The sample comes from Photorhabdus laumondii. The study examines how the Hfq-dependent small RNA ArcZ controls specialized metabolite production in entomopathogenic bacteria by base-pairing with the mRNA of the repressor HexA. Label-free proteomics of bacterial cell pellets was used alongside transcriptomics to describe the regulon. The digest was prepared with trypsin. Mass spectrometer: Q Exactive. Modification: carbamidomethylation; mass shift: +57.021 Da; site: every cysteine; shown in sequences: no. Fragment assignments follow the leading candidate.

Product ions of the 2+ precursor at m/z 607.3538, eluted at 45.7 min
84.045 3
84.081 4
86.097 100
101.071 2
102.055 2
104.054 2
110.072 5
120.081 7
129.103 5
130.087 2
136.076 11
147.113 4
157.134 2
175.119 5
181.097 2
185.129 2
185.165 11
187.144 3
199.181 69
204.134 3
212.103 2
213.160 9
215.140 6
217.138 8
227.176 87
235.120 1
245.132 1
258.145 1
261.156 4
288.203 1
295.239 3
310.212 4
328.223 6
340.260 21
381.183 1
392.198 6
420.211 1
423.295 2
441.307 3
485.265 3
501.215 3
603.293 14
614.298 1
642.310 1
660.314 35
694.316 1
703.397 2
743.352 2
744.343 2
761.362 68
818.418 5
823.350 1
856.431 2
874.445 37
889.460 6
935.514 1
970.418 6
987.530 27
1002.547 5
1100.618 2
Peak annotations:
  147.11 y1
  204.13 y2
  261.16 y3
  392.20 y4
  603.29 y6
  660.31 y7
  761.36 y8
  381.18 y8^2+
  874.45 y9
  987.53 y10
  1100.62 y11
  227.18 b2
  340.26 b3
  129.10 y1-H2O
  130.09 y1-NH3
  743.35 y8-H2O
  744.34 y8-NH3
  856.43 y9-H2O
  485.27 y10-H2O^2+
  199.18 a2
  187.14 int(IT-CO)
  212.10 int(PN)
  215.14 int(IT)
  310.21 int(IIT-H2O)
  328.22 int(IIT)
  441.31 int(LIIT)
  84.08 Imm-K-NH3
  86.10 Imm-L/I
  104.05 Imm-M
Candidate: LLIITGPNMGGK
Est. probability: 99%
Modified residues: none
Theoretical neutral mass: 1212.6900 Da
Precursor error: +2.5 ppm
Cleavages seen: 10 of 11
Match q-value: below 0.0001
Protein: DNA mismatch repair protein MutS (mutS, Q7N8K0)
Location: 609-620
Species: Photorhabdus laumondii
Likely co-fragmented peptide: LVLADGLIDASK, charge 2, m/z 607.85; its peaks: b2 213.16, y4 420.21, y7 703.40, y8 818.42, y9 889.46, y10 1002.55